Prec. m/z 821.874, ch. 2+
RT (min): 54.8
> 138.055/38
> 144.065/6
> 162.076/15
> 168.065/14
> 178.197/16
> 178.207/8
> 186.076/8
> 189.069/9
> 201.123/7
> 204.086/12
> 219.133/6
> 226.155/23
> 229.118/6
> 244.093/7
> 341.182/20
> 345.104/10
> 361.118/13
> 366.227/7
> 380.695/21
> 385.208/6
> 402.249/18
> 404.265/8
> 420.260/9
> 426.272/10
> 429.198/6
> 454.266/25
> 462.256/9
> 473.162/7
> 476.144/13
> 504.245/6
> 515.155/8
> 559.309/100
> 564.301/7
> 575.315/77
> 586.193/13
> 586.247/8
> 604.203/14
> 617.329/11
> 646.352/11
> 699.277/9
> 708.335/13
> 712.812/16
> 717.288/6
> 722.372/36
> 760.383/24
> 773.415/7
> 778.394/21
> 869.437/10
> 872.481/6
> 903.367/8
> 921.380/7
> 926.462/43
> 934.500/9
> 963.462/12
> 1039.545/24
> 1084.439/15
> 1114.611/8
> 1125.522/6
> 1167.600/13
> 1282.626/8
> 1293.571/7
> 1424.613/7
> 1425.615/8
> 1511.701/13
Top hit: MGGDDGALGFYPKDIS
ID confidence: confident, 99%
Lower-ranked matches: none
Modifications: none; Formula: C72H107N17O25S; Monoisotopic mass: 1641.7345 Da; Intensity explained: 54%; Cleavages seen: 11 of 15; Species: Physcomitrium patens
Fragment annotation:
> 138.055/38 unassigned
> 144.065/6 unassigned
> 162.076/15 unassigned
> 168.065/14 unassigned
> 178.197/16 unassigned
> 178.207/8 unassigned
> 186.076/8 unassigned
> 189.069/9 b2
> 201.123/7 y2-H2O
> 204.086/12 unassigned
> 219.133/6 y2
> 226.155/23 int PK
> 229.118/6 int DI
> 244.093/7 int DGA
> 341.182/20 int PKD
> 345.104/10 int GGDD
> 361.118/13 b4
> 366.227/7 unassigned
> 380.695/21 unassigned
> 385.208/6 unassigned
> 402.249/18 unassigned
> 404.265/8 unassigned
> 420.260/9 unassigned
> 426.272/10 unassigned
> 429.198/6 unassigned
> 454.266/25 int PKDI
> 462.256/9 y4
> 473.162/7 unassigned
> 476.144/13 b5
> 504.245/6 int YPKD
> 515.155/8 b6-H2O
> 559.309/100 y5
> 564.301/7 unassigned
> 575.315/77 unassigned
> 586.193/13 b7-H2O
> 586.247/8 unassigned
> 604.203/14 b7
> 617.329/11 unassigned
> 646.352/11 unassigned
> 699.277/9 b8-H2O
> 708.335/13 unassigned
> 712.812/16 b14^2
> 717.288/6 b8
> 722.372/36 y6
> 760.383/24 unassigned
> 773.415/7 unassigned
> 778.394/21 unassigned
> 869.437/10 y7
> 872.481/6 unassigned
> 903.367/8 b10-H2O
> 921.380/7 b10
> 926.462/43 y8
> 934.500/9 unassigned
> 963.462/12 unassigned
> 1039.545/24 y9
> 1084.439/15 b11
> 1114.611/8 unassigned
> 1125.522/6 unassigned
> 1167.600/13 y11
> 1282.626/8 y12
> 1293.571/7 unassigned
> 1424.613/7 b14
> 1425.615/8 b14 13C
> 1511.701/13 y15

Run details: The sample under study is from Physcomitrium patens. Recorded for this sample: material: gametophore; extract: endogenous peptides. These are peptides measured without any protease digest. Acquired on Q Exactive HF with HCD.